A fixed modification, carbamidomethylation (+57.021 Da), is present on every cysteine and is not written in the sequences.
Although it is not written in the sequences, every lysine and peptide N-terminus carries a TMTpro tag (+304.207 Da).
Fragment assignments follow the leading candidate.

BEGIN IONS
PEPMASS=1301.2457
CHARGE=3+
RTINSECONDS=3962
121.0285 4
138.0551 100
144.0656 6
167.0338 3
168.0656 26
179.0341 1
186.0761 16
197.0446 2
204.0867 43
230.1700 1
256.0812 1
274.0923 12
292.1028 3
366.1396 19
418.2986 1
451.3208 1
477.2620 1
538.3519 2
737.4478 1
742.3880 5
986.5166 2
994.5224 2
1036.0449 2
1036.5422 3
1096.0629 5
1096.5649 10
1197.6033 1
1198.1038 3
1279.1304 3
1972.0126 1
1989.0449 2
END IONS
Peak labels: -
Best candidate: no confident match

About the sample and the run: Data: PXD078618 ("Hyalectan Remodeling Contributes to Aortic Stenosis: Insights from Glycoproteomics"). Organism: Homo sapiens. The sample: material: aortic valve leaflet; extract: guanidine HCl extract, glycopeptide enriched (HILIC-Z); multiplexed groups: control valve, noncalcified and calcified regions of diseased valve, pooled reference. The sample was digested using trypsin. The spectra come from Orbitrap Ascend, and fragmentation was by HCD.